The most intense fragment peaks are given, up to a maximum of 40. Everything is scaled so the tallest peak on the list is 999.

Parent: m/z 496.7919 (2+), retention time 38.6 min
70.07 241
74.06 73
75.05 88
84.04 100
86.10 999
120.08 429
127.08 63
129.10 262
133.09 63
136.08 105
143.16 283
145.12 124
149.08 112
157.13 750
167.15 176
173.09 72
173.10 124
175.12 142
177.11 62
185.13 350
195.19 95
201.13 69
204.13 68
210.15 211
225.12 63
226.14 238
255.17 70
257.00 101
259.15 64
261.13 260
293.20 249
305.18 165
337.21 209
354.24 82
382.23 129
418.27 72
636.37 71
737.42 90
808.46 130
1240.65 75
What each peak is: 204.13: y2 | 305.18: y3 | 418.27: y4 | 636.37: y6 | 737.42: y7 | 808.46: y8 | 185.13: b2 | 157.13: a2 | 86.10: imm L/I | 120.08: imm F
Best match: ALATAFLTGK
Probability: 99%
Modified residues: none; Formula: C46H77N11O13; Calculated mass: 991.5702 Da; Explained intensity: 44%; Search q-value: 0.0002

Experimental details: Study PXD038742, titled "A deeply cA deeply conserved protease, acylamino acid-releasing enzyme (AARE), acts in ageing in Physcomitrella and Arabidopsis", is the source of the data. Peptides were generated by digestion with trypsin. The peptides were measured on Q Exactive.